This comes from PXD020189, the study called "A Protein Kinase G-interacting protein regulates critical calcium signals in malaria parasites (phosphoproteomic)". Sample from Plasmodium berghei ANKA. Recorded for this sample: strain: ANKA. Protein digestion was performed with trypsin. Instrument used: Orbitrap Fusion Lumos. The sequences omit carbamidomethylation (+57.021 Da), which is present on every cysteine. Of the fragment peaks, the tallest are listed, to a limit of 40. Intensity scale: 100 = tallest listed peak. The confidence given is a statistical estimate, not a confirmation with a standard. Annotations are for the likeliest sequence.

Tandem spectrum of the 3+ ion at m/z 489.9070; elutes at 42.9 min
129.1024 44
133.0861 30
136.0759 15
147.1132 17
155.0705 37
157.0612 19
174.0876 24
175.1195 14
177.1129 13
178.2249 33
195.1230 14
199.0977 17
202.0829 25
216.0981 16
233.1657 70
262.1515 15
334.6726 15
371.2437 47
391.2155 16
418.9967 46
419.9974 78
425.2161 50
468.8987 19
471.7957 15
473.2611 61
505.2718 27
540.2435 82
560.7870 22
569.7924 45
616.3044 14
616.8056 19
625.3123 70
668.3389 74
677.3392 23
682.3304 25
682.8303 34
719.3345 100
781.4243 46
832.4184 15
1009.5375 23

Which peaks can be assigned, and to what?
175.1195 -> y1 +R; 262.1515 -> y2 +S; 425.2161 -> y3 +Y; 540.2435 -> y4 +D; 668.3389 -> y5 +K; 334.6726 -> y5++; 781.4243 -> y6 +L; 391.2155 -> y6++; 1009.5375 -> y8 +DI; 505.2718 -> y8++; 569.7924 -> y9++ +E; 677.3392 -> y11++ +SQ; 202.0829 -> b2 +NS; 560.7870 -> y9-H2O++; 625.3123 -> y10-NH3++; 174.0876 -> a2; 216.0981 -> internal SQ; 136.0759 -> Y immonium

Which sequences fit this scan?
NSQEDILKDYSR (99%)

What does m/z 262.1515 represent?
At m/z 262.1515: y2, corresponding to the last 2 residues (SR), charge 1+.

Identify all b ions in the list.
b2.

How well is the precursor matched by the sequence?
The deviation from the calculated m/z of 489.9073 is -0.7 ppm.